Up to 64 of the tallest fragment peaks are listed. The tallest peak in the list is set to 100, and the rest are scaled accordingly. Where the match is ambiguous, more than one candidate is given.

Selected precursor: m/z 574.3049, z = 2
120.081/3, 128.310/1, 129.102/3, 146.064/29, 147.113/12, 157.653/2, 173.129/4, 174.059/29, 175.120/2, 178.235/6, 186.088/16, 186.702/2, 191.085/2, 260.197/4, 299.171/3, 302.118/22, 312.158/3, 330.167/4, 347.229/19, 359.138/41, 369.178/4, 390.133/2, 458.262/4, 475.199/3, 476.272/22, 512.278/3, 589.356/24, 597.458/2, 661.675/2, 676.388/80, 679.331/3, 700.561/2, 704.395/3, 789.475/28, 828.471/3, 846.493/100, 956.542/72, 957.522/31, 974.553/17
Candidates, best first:
  (+42.01)-MQGLSIESLK (tentative)
  (+42.01)-MQGLSLESLK (tentative)
Precursor neutral mass: 1146.595 Da
What each peak is for the first candidate:
mz,ion
129.102,y1-H2O+
146.064,a1+
147.113,y1+
174.059,b1+
186.088,internal QG
260.197,y2+
299.171,internal QGL
302.118,b2+
312.158,internal SIE-H2O
330.167,internal SIE
347.229,y3+
359.138,b3+
458.262,y4-H2O+
476.272,y4+
589.356,y5+
676.388,y6+
789.475,y7+
846.493,y8+
956.542,y9-H2O+
957.522,y9-NH3+
974.553,y9+

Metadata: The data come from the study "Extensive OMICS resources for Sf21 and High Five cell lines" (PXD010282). Organisms in this study: Spodoptera frugiperda and Trichoplusia ni. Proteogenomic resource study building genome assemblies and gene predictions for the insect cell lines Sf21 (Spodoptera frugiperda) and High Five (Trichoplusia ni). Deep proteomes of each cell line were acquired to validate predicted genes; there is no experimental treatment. The protein sample was treated with trypsin for digestion. Charge deconvolution was applied to those fragments whose charge was readable.